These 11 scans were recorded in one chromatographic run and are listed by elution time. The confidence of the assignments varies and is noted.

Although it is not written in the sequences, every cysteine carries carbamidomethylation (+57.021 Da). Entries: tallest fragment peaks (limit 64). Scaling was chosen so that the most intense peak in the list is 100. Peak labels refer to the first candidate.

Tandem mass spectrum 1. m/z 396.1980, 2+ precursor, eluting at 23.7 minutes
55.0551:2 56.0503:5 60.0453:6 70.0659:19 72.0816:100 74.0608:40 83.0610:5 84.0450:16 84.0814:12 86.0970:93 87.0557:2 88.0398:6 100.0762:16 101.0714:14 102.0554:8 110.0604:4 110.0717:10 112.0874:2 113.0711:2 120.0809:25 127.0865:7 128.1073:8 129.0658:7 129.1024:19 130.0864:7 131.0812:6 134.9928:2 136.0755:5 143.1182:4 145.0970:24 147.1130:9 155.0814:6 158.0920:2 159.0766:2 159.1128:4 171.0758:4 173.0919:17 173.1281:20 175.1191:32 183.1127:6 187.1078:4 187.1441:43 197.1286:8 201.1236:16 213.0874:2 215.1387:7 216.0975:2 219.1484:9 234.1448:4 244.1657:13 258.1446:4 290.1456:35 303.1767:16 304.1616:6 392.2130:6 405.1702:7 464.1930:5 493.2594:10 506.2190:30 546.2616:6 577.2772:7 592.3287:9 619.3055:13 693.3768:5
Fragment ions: 74.0608 is Imm-T | 86.0970 is Imm-L/I | 88.0398 is Imm-D | 112.0874 is Imm-R-NH3 | 145.0970 is a2 | 155.0814 is b2-H2O | 158.0920 is y1-NH3 | 173.0919 is b2 | 175.1191 is y1 | 290.1456 is y2 | 405.1702 is y3 | 506.2190 is y4 | 619.3055 is y5
Call: ATITDDR
Estimated confidence: 0.85
Modified residues: none
Molecular formula: C31H54N10O14
Source protein: Myomesin-2 isoform X1 (myom2b, A0AC58H3X5)
Species: Danio rerio
Residues the ladder does not order: A1-T2
Likely interfering peptide: VTVTTGSK, 2+, precursor 396.73. Ions: 147.1130 is y1 | 201.1236 is b2 | 234.1448 is y2 | 392.2130 is y4 | 493.2594 is y5 | 592.3287 is y6 | 693.3768 is y7

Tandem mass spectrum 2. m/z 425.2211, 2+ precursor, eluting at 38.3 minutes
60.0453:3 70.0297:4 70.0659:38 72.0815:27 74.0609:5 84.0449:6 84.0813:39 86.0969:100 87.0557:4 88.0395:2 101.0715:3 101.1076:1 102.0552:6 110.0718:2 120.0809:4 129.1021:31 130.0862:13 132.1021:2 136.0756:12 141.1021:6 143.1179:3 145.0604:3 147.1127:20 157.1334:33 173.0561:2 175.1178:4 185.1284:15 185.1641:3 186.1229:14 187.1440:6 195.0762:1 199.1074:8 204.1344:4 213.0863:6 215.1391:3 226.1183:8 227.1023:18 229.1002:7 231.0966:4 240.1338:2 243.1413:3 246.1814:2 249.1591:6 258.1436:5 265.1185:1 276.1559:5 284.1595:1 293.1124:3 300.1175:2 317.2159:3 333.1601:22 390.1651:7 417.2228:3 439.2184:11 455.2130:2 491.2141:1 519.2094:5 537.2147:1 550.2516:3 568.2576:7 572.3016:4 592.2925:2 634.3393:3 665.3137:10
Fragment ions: 70.0659 is Imm-P | 84.0449 is Imm-E-H2O | 84.0813 is Imm-K-NH3 | 86.0969 is Imm-L/I | 101.1076 is Imm-K | 102.0552 is Imm-E | 129.1021 is y1-H2O | 130.0862 is y1-NH3 | 136.0756 is Imm-Y | 147.1127 is y1 | 157.1334 is a2 | 185.1284 is b2 | 199.1074 is int. PE-CO | 227.1023 is int. PE | 258.1436 is y2-H2O | 265.1185 is int. EY-CO | 276.1559 is y2 | 293.1124 is int. EY | 333.1601 is y5^2+ | 390.1651 is int. PEY | 439.2184 is y3 | 519.2094 is int. PEYE | 550.2516 is y4-H2O | 568.2576 is y4 | 665.3137 is y5
Call: LAPEYEK
Estimated confidence: 0.80

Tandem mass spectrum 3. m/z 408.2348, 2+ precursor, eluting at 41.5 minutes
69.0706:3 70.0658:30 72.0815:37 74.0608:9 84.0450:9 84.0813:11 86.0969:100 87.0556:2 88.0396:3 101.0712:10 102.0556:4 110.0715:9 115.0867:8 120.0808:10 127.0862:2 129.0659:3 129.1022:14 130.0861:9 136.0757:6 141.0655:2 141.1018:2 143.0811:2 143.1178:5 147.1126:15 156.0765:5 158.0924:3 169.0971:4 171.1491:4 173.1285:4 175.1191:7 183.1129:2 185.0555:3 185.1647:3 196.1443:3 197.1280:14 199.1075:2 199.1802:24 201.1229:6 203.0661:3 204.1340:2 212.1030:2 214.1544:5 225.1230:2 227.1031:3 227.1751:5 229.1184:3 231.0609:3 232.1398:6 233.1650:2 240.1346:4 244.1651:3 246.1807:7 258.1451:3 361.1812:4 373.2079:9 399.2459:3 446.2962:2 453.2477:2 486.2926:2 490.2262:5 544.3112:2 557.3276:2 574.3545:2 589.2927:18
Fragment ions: 72.0815 is Imm-V | 84.0450 is Imm-E-H2O | 86.0969 is Imm-L/I | 102.0556 is Imm-E | 158.0924 is y1-NH3 | 175.1191 is y1 | 199.1802 is a2 | 201.1229 is int. VE-CO | 227.1751 is b2 | 229.1184 is int. VE | 232.1398 is y2 | 361.1812 is y3 | 490.2262 is y4 | 589.2927 is y5
Call: IIVEEGR
Estimated confidence: 0.70

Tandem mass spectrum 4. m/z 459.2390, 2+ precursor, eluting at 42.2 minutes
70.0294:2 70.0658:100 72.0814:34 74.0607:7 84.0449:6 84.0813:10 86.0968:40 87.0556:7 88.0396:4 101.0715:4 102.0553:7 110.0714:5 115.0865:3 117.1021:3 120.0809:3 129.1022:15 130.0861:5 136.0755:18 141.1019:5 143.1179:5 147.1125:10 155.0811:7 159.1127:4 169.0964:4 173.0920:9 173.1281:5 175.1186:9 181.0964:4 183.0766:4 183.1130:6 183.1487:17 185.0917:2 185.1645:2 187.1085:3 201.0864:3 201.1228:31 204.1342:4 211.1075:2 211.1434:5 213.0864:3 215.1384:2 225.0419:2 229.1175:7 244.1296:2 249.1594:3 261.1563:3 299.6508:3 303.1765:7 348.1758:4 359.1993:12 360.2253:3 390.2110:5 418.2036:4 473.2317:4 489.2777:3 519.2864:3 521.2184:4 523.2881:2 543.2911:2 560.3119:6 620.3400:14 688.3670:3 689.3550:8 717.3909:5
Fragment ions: 72.0814 is Imm-V | 84.0449 is Imm-E-H2O | 86.0968 is Imm-L/I | 88.0396 is a1 | 101.0715 is Imm-Q | 102.0553 is Imm-E | 175.1186 is y1 | 201.1228 is a2 | 211.1075 is b2-H2O | 229.1175 is b2 | 303.1765 is y2 | 390.2110 is y3 | 489.2777 is y4 | 543.2911 is y5-NH3 | 560.3119 is y5 | 689.3550 is y6
Call: DLEAVSQR
Estimated confidence: 0.90
Modified residues: none
Molecular formula: C37H64N12O15
Source protein: Myosin-9 isoform X1 (myh9b, A0AC58J082)
Species: Danio rerio
Residues the ladder does not order: D1-L2
Likely interfering peptide: EAPPYGGVK, 2+, precursor 459.24. Ions: 147.1125 is y1 | 201.0864 is b2 | 360.2253 is y4 | 523.2881 is y5 | 620.3400 is y6 | 717.3909 is y7

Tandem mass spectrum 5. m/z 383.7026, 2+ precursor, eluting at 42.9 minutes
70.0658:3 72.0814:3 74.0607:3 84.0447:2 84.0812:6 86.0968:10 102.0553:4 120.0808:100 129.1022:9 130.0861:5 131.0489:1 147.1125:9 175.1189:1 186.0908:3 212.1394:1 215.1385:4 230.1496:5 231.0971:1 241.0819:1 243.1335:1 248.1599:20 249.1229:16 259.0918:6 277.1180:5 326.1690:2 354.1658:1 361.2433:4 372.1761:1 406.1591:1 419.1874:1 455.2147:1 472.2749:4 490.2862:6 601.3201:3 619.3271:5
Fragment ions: 74.0607 is Imm-T | 84.0812 is Imm-K-NH3 | 129.1022 is y1-H2O | 130.0861 is y1-NH3 | 147.1125 is y1 | 212.1394 is b2-H2O | 230.1496 is b2 | 248.1599 is y2
Call: KTSDSTK
Estimated confidence: 0.50

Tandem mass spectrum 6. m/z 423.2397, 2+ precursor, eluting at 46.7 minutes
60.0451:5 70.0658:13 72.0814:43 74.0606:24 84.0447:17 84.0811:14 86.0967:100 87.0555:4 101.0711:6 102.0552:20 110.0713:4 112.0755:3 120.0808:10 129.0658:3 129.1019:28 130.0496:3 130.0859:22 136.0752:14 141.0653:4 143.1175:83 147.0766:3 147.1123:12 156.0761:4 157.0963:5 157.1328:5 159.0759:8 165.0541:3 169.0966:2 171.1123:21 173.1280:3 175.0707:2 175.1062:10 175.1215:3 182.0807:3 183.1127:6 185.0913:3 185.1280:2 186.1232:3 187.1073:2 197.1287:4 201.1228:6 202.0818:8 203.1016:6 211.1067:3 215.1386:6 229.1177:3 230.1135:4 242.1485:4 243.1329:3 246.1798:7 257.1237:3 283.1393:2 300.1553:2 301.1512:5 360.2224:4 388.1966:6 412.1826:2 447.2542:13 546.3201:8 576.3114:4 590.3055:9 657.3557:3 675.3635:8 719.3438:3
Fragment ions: 60.0451 is Imm-S | 72.0814 is Imm-V | 84.0447 is Imm-E-H2O | 84.0811 is Imm-K-NH3 | 86.0967 is Imm-L/I | 87.0555 is Imm-N | 102.0552 is Imm-E | 129.1019 is y1-H2O | 130.0859 is y1-NH3 | 143.1175 is a2 | 147.1123 is y1 | 169.0966 is int. VS-H2O | 171.1123 is b2 | 187.1073 is int. VS | 201.1228 is int. EV-CO | 202.0818 is int. SN | 211.1067 is int. EV-H2O | 215.1386 is int. LE-CO | 229.1177 is int. EV | 243.1329 is int. LE | 246.1798 is y2 | 283.1393 is int. VSN-H2O | 300.1553 is b3 | 301.1512 is int. VSN | 360.2224 is y3 | 447.2542 is y4 | 546.3201 is y5 | 657.3557 is y6-H2O | 675.3635 is y6
Call: GLEVSNVK
Estimated confidence: 0.95
Modified residues: none
Molecular formula: C36H64N10O13
Source protein: Titin isoform X1 (ttn.1, A0AC58GHJ4)
Species: Danio rerio
Residues the ladder does not order: G1-L2

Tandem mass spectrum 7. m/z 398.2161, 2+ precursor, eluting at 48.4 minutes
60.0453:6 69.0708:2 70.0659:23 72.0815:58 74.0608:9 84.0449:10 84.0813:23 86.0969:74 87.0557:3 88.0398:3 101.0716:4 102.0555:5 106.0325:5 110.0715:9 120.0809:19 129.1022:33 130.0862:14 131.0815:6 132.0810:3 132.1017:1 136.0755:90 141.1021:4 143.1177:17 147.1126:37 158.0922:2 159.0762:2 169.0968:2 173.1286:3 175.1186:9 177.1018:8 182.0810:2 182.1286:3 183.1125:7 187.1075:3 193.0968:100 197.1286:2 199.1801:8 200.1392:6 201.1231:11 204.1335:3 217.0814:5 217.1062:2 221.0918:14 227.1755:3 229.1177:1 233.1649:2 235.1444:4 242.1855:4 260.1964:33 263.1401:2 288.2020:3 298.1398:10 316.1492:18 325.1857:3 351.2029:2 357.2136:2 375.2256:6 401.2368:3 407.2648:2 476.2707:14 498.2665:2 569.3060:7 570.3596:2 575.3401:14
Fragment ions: 72.0815 is Imm-V | 74.0608 is Imm-T | 84.0813 is Imm-K-NH3 | 86.0969 is Imm-L/I | 88.0398 is Imm-D | 129.1022 is y1-H2O | 130.0862 is y1-NH3 | 136.0755 is Imm-Y | 147.1126 is y1 | 173.1286 is int. VT-CO | 183.1125 is int. VT-H2O | 193.0968 is a2 | 201.1231 is int. VT | 217.0814 is int. TD | 221.0918 is b2 | 229.1177 is int. DI | 235.1444 is int. YV-CO | 242.1855 is y2-H2O | 260.1964 is y2 | 263.1401 is int. YV | 298.1398 is int. VTD-H2O | 316.1492 is int. VTD | 357.2136 is y3-H2O | 375.2256 is y3 | 476.2707 is y4 | 575.3401 is y5
Call: GYVTDIK
Estimated confidence: 0.80

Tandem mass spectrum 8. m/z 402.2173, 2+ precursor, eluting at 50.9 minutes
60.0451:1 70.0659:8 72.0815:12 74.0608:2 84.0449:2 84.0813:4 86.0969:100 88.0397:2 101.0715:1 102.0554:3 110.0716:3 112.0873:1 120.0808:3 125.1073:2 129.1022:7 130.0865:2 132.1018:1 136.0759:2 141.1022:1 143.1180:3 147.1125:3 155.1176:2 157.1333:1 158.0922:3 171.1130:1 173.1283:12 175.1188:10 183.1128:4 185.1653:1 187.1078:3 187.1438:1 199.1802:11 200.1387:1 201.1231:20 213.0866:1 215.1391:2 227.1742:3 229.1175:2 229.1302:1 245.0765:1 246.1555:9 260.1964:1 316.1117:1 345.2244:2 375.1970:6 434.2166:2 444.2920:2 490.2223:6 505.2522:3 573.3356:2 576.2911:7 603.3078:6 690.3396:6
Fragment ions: 60.0451 is Imm-S | 84.0449 is Imm-E-H2O | 86.0969 is Imm-L/I | 88.0397 is Imm-D | 102.0554 is Imm-E | 112.0873 is Imm-R-NH3 | 158.0922 is y1-NH3 | 173.1283 is a2 | 175.1188 is y1 | 183.1128 is b2-H2O | 201.1231 is b2 | 229.1175 is int. LD | 229.1302 is y2-NH3 | 245.0765 is int. DE | 246.1555 is y2 | 316.1117 is int. DEA | 375.1970 is y3 | 490.2223 is y4 | 603.3078 is y5 | 690.3396 is y6
Call: LSLDEAR
Estimated confidence: 0.95
Modified residues: none
Molecular formula: C33H58N10O13
Residues the ladder does not order: none

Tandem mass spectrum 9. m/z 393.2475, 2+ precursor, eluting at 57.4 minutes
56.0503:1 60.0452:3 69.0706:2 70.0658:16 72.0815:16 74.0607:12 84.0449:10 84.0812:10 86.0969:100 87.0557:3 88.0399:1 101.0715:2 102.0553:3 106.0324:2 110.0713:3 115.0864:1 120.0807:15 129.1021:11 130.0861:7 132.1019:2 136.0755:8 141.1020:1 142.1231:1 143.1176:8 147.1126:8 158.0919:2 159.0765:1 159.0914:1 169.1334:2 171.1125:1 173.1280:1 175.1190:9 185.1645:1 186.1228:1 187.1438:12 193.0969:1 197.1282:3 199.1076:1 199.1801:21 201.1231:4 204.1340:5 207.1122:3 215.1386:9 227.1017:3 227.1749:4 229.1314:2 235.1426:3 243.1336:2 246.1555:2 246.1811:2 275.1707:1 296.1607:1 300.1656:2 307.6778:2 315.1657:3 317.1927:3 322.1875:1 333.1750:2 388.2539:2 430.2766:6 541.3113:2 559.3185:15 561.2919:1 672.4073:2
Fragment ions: 84.0449 is Imm-E-H2O | 86.0969 is Imm-L/I | 102.0553 is Imm-E | 158.0919 is y1-NH3 | 175.1190 is y1 | 199.1801 is a2 | 215.1386 is int. LE-CO | 227.1749 is b2 | 229.1314 is y2-NH3 | 243.1336 is int. LE | 246.1555 is y2 | 300.1656 is y3-NH3 | 317.1927 is y3 | 430.2766 is y4 | 541.3113 is y5-H2O | 559.3185 is y5 | 672.4073 is y6
Call: LLEIAAR
Estimated confidence: 0.50
Lower-ranked matches: LIEIAAR (prob. 0.40)
Mass alone cannot separate the I and L versions.

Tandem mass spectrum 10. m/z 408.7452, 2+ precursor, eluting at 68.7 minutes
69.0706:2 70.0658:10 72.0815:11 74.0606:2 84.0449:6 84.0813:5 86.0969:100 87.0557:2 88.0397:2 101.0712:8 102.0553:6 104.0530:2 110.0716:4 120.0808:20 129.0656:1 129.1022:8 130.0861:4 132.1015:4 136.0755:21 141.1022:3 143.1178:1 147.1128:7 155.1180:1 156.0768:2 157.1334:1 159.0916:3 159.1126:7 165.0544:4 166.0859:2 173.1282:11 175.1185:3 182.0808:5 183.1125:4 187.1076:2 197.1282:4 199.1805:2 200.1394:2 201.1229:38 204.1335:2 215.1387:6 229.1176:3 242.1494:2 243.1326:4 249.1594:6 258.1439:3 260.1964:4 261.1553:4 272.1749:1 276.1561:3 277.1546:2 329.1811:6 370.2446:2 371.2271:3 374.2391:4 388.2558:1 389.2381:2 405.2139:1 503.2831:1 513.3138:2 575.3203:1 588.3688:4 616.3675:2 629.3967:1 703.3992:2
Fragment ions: 84.0449 is Imm-E-H2O | 84.0813 is Imm-K-NH3 | 86.0969 is Imm-L/I | 102.0553 is Imm-E | 129.1022 is y1-H2O | 130.0861 is y1-NH3 | 147.1128 is y1 | 173.1282 is a2 | 183.1125 is b2-H2O | 187.1076 is y2-NH3 | 201.1229 is b2 | 204.1335 is y2 | 215.1387 is int. LE-CO | 243.1326 is int. LE | 261.1553 is y3 | 374.2391 is y4 | 503.2831 is y5 | 616.3675 is y6 | 703.3992 is y7
Call: LSLELGGK
Estimated confidence: 0.70
Lower-ranked matches: VTLELGGK (prob. 0.25)
More than one peptide fits the precursor and some of the fragments.

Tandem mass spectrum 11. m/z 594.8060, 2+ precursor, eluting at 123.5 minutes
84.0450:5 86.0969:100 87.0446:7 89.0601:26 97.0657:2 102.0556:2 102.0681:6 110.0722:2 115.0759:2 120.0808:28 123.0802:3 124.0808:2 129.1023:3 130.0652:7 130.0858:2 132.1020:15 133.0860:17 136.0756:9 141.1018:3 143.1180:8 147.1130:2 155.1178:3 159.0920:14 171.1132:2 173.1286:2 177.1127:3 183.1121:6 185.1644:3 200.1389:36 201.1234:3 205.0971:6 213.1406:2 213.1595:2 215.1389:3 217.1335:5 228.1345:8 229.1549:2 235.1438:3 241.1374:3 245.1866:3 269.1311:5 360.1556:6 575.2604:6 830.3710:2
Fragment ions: no assignments
Call: no peptide assigned

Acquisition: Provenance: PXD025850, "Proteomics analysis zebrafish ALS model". organism=Danio rerio. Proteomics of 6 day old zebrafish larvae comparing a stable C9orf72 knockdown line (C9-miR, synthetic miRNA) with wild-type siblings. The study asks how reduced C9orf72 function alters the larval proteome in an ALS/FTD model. Recorded for this sample: material: whole larvae; time: 6 days post fertilization. The digest was prepared with trypsin. Acquired on Q Exactive.